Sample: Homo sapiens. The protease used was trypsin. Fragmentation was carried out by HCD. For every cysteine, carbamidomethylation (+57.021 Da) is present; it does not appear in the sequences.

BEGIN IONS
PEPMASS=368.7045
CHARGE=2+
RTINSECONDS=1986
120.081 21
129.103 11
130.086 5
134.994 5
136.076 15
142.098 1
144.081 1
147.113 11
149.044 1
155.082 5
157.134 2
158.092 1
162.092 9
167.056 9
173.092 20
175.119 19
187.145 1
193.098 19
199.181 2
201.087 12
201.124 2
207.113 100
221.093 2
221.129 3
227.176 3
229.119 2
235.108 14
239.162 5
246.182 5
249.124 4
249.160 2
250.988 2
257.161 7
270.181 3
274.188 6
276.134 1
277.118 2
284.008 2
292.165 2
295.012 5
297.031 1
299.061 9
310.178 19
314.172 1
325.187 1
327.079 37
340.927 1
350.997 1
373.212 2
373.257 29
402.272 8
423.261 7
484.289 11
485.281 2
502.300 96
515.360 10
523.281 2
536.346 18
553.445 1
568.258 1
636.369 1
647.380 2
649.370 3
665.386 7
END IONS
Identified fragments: [(175.119, "y1 +R"), (274.188, "y2 +V"), (373.257, "y3 +V"), (502.300, "y4 +E"), (649.370, "y5 +F"), (325.187, "y5 2+"), (235.108, "b2 +SF"), (158.092, "y1-NH3"), (257.161, "y2-NH3"), (484.289, "y4-H2O"), (207.113, "a2"), (201.124, "int(EV-CO)"), (229.119, "int(EV)"), (249.124, "int(FE-CO)"), (277.118, "int(FE)"), (120.081, "F immonium")]
Candidate: SFEVVR [very high]
Modified residues: none | Chemical formula: C33H53N9O10 | Intensity explained: 52% | Measured neutral mass: 735.394 Da | Order not shown by the fragments: none